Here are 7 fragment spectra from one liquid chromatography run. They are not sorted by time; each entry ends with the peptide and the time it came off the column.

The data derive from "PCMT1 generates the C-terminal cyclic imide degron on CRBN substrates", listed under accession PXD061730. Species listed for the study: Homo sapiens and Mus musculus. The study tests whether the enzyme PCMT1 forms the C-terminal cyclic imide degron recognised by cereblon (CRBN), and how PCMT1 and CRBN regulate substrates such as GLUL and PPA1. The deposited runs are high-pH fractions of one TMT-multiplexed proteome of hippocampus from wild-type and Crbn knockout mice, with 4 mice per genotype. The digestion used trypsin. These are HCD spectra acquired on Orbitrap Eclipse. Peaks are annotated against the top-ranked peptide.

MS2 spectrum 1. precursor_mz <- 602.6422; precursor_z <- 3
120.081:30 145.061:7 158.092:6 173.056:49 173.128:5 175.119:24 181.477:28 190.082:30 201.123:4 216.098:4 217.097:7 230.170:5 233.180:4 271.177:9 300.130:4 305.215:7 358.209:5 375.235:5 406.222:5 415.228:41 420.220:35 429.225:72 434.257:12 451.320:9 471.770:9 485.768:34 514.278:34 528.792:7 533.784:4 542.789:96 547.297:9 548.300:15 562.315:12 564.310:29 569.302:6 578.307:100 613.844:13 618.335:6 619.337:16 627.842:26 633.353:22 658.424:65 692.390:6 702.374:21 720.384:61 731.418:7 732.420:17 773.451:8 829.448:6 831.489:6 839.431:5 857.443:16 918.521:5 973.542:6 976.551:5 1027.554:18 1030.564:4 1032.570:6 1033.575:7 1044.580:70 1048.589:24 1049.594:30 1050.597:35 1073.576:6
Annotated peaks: 190.082 y2 +GN | 434.257 b1 +(+304.21)-E | 562.315 b2 +Q | 633.353 b3 +A | 720.384 b4 +S | 857.443 b5 +H | 429.225 b5(2+) | 485.768 b6(2+) +L | 1027.554 b7 +G | 514.278 b7(2+) | 542.789 b8(2+) +G | 578.307 b9(2+) +A | 627.842 b10(2+) +V | 173.056 y2-NH3 | 300.130 y4-H2O | 702.374 b4-H2O | 839.431 b5-H2O | 420.220 b5-H2O(2+) | 533.784 b8-H2O(2+) | 569.302 b9-H2O(2+) | 692.390 a4 | 829.448 a5 | 145.061 int SG | 216.098 int SGA | 120.081 imm. F | 305.215 intact tag
Peptide: (+304.21)-EQASHLGGAVFSGAGN
ID confidence: almost certain, 99%
Eluted at 85.3 min

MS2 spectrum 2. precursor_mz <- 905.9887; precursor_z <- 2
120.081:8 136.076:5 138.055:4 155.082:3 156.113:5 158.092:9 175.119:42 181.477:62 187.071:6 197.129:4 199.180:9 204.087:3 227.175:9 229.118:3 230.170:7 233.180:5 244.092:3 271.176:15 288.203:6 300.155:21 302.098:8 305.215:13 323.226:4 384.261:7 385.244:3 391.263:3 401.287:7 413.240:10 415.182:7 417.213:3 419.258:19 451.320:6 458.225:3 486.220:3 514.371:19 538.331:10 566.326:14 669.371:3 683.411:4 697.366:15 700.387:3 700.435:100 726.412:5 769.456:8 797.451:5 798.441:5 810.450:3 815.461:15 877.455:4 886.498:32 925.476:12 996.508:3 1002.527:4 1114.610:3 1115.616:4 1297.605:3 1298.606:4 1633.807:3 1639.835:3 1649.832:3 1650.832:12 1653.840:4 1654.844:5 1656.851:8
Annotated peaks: 175.119 y1 +R | 288.203 y2 +I | 401.287 y3 +L | 514.371 y4 +L | 700.435 y6 +GE | 815.461 y7 +N(+0.98) | 886.498 y8 +A | 1114.610 y10 +LD | 419.258 b1 +(+304.21)-N | 566.326 b2 +F | 697.366 b3 +M | 810.450 b4 +L | 925.476 b5 +D | 996.508 b6 +A | 1297.605 b9 +N(+0.98)GE | 158.092 y1-NH3 | 271.176 y2-NH3 | 384.261 y3-NH3 | 683.411 y6-NH3 | 797.451 y7-H2O | 798.441 y7-NH3 | 391.263 a1 | 538.331 a2 | 669.371 a3 | 187.071 int DA | 199.180 int LL-CO | 227.175 int LL | 229.118 int LD | 244.092 int AN(+0.98)G | 300.155 int LDA | 302.098 int DAN(+0.98) | 413.240 int GELL | 415.182 int LDAN(+0.98) | 120.081 imm. F | 305.215 intact tag | 1115.616 y10 13C | 1298.606 b9 13C
Peptide: (+304.21)-NFMLDAN(+0.98)GELLIR
ID confidence: almost certain, 99%
Eluted at 135.1 min

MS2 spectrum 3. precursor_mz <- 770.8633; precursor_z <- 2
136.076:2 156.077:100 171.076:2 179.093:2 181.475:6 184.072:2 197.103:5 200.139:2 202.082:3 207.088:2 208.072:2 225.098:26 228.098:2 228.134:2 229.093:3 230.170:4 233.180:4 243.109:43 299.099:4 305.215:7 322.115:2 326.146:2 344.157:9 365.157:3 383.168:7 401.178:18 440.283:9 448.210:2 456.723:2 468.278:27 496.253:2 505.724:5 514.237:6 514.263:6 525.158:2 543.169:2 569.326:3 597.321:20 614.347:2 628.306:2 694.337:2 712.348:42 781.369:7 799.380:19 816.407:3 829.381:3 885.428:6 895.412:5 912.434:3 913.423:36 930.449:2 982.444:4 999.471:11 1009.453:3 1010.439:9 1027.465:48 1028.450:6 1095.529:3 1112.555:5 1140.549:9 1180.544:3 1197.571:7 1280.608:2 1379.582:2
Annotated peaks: 156.077 y1 +H | 243.109 y2 +S | 344.157 y3 +T | 401.178 y4 +G | 514.263 y5 +L | 628.306 y6 +N | 829.381 y8 +SN | 468.278 b1 +(+304.21)-Y | 597.321 b2 +E | 712.348 b3 +D | 799.380 b4 +S | 913.423 b5 +N | 1027.465 b6 +N | 1140.549 b7 +L | 1197.571 b8 +G | 225.098 y2-H2O | 326.146 y3-H2O | 383.168 y4-H2O | 496.253 y5-H2O | 694.337 b3-H2O | 781.369 b4-H2O | 895.412 b5-H2O | 1009.453 b6-H2O | 1010.439 b6-NH3 | 1180.544 b8-NH3 | 1280.608 b9-H2O | 440.283 a1 | 569.326 a2 | 885.428 a5 | 999.471 a6 | 1112.555 a7 | 184.072 int SN-H2O | 200.139 int NL-CO | 202.082 int SN | 228.134 int NL | 229.093 int NN | 136.076 imm. Y | 305.215 intact tag
Peptide: (+304.21)-YEDSNNLGTSH
ID confidence: almost certain, 99%
Eluted at 57.1 min

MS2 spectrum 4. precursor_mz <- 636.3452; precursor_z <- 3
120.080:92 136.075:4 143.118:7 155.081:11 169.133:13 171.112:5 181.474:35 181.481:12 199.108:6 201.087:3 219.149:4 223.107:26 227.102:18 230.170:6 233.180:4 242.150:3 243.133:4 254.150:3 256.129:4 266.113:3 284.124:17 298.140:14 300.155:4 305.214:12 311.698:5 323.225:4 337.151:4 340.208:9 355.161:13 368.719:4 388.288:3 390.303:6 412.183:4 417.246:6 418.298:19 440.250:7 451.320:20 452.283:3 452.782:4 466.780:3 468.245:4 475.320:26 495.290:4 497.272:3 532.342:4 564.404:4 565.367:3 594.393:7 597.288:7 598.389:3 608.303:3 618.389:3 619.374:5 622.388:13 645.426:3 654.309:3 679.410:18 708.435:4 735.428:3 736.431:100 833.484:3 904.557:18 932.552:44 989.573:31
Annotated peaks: 223.107 y2 +FG | 418.298 b1 +(+304.21)-L | 475.320 b2 +G | 622.388 b3 +F | 679.410 b4 +G | 736.431 b5 +G | 833.484 b6 +P | 932.552 b7 +V | 989.573 b8 +G | 390.303 a1 | 594.393 a3 | 708.435 a5 | 904.557 a7 | 143.118 int GL-CO | 155.081 int GP | 171.112 int GL | 199.108 int PE-CO | 201.087 int EA | 227.102 int PE | 242.150 int AGL | 243.133 int LE | 254.150 int GPV | 266.113 int GPE-H2O | 284.124 int GPE | 298.140 int PEA | 300.155 int GLE | 355.161 int GPEA | 468.245 int PEAGL | 597.288 int PEAGLE | 120.080 imm. F | 305.214 intact tag
Peptide: (+304.21)-LGFGGPVGPEAGLEVFG
ID confidence: almost certain, 99%
Eluted at 153.6 min

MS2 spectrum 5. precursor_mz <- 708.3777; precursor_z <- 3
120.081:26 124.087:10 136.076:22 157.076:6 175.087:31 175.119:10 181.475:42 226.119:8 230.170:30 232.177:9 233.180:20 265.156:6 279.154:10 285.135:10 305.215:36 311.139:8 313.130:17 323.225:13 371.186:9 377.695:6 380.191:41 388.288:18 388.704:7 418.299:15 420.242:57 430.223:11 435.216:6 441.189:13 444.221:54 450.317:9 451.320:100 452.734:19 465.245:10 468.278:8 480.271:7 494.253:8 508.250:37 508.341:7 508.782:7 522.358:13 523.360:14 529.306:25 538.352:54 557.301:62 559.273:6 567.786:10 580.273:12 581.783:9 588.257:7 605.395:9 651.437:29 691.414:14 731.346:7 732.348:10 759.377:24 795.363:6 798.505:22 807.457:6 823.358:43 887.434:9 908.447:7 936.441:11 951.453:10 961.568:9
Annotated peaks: 451.320 y1 +K(+304.21) | 538.352 y2 +S | 651.437 y3 +L | 798.505 y4 +F | 961.568 y5 +Y | 420.242 b1 +(+304.21)-D | 557.301 b2 +H | 279.154 b2(2+) | 759.377 b3 +W(+15.99) | 380.191 b3(2+) | 887.434 b4 +Q | 444.221 b4(2+) | 508.250 b5(2+) +Q | 581.783 b6(2+) +F | 371.186 b3-H2O(2+) | 435.216 b4-H2O(2+) | 529.306 a2 | 311.139 int FY | 120.081 imm. F | 136.076 imm. Y | 305.215 intact tag
Peptide: (+304.21)-DHW(+15.99)QQFYFLSK(+304.21)
ID confidence: highly likely, 90%
Eluted at 127.0 min

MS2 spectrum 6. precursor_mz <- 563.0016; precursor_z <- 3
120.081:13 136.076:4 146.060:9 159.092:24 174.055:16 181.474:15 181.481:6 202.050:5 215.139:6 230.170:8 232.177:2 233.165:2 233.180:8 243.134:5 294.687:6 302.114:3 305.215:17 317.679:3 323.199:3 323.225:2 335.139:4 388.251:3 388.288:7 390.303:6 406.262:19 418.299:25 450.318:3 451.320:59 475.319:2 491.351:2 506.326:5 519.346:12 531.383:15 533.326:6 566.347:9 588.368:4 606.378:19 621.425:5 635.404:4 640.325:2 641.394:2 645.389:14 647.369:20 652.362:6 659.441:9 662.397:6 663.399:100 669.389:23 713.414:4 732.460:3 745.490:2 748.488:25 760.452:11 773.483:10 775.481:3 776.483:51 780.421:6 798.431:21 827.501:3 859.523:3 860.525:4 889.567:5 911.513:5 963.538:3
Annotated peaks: 451.320 y1 +K(+304.21) | 669.389 y2 +W(+31.99) | 798.431 y3 +E | 911.513 y4 +L | 406.262 b1 +(+304.21)-T | 519.346 b2 +L | 606.378 b3 +S | 663.399 b4 +G | 776.483 b5 +L | 889.567 b6 +L | 652.362 y2-NH3 | 780.421 y3-H2O | 588.368 b3-H2O | 645.389 b4-H2O | 491.351 a2 | 635.404 a4 | 748.488 a5 | 215.139 int LE-CO | 243.134 int LE | 159.092 imm. W | 305.215 intact tag
Peptide: (+304.21)-TLSGLLEW(+31.99)K(+304.21)
ID confidence: highly likely, 90%
Eluted at 143.5 min

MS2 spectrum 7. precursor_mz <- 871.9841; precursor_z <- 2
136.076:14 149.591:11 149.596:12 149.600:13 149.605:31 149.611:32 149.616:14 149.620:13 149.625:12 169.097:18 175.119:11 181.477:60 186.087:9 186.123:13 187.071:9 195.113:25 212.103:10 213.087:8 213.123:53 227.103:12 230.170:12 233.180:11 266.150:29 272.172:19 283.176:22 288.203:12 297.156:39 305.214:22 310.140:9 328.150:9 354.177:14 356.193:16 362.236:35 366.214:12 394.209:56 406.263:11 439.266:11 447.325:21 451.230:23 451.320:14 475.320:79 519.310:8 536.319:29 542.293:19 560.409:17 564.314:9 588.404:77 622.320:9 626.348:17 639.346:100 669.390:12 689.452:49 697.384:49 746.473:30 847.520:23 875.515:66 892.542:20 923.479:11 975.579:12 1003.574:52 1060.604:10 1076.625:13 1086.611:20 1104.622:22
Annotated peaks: 542.293 y6 | 639.346 y7 +P | 362.236 b1 +(+304.21)-G | 475.320 b2 +L | 588.404 b3 +L | 689.452 b4 +T | 746.473 b5 +G | 875.515 b6 +E | 1003.574 b7 +Q | 1104.622 b8 +T | 356.193 y4-H2O | 622.320 y7-NH3 | 1086.611 b8-H2O | 447.325 a2 | 560.409 a3 | 847.520 a6 | 975.579 a7 | 1076.625 a8 | 266.150 int PPA | 297.156 int PAQ | 354.177 int PAQG | 394.209 int PPAQ | 451.230 int PPAQG | 564.314 int PPAQGL | 305.214 intact tag
Peptide: (+304.21)-GLLTGEQTPPAQGLG
ID confidence: almost certain, 99%
Eluted at 104.3 min